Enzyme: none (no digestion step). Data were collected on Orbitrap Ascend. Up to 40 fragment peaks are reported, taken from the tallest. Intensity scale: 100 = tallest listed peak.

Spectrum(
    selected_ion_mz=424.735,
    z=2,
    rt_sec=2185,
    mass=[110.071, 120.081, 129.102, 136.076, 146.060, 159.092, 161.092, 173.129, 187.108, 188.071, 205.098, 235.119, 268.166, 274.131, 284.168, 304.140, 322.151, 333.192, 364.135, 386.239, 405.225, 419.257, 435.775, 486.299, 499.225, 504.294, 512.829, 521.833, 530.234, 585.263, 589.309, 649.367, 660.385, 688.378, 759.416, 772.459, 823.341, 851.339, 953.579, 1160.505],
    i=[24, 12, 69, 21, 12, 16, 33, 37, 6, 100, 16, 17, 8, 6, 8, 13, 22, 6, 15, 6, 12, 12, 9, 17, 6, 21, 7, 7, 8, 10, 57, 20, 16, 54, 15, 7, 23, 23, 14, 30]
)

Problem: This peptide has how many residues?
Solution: 9 residues long.

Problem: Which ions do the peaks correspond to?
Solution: 110.071: imm(H) | 161.092: y2+ | 268.166: PGL internal | 304.140: b3-H2O+ | 322.151: b3+ | 405.225: HPGL internal | 589.309: b6+ | 660.385: a7+ | 688.378: b7+ | 759.416: b8+

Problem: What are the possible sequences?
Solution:
* SPHPGLVAA	95%